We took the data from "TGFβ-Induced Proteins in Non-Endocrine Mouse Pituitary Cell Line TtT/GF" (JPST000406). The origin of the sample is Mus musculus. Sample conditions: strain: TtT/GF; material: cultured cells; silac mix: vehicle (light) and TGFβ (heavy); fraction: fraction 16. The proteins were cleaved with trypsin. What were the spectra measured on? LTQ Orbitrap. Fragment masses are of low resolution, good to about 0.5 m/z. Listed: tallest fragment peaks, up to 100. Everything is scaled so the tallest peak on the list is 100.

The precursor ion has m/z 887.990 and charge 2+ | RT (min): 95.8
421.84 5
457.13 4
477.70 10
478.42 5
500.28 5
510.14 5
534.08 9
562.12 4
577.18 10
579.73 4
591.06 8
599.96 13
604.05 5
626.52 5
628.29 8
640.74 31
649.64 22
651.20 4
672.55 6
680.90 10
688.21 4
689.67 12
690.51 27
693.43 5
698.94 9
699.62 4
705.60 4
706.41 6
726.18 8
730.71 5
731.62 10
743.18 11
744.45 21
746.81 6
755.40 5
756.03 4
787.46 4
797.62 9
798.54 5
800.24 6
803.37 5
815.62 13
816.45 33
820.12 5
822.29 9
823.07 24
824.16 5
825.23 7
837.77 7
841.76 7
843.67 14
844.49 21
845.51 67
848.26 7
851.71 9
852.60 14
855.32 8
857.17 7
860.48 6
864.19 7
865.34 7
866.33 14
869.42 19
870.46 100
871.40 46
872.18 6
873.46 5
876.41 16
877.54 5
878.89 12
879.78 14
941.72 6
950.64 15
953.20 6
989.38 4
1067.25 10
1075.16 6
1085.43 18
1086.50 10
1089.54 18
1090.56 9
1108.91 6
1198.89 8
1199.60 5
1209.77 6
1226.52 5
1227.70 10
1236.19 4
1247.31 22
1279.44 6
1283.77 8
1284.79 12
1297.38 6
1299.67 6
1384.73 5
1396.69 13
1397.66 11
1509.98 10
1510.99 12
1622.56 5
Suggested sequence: GTMTTGHNVADLVVILK(+6)
Est. probability: 0.90
Share of listed intensity explained: 18%
Bond coverage: 9 of 16
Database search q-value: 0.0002
Protein match: Interleukin enhancer-binding factor 2 (Ilf2, Q9CXY6)
Protein positions: 111-127
Taxon: Mus musculus
Observed mass: 1773.965 Da
Assignments:
- 478.42: y4
- 599.96: b12^2
- 672.55: y6-H2O
- 690.51: y6
- 698.94: b14^2
- 787.46: y7-H2O
- 800.24: b8
- 876.41: y8
- 877.54: y8+i
- 878.89: precursor-H2O^2
- 1085.43: b11
- 1086.50: b11+i
- 1089.54: y10
- 1090.56: y10+i
- 1209.77: y11-NH3
- 1283.77: y12
- 1384.73: y13
- 1396.69: b14
- 1397.66: b14+i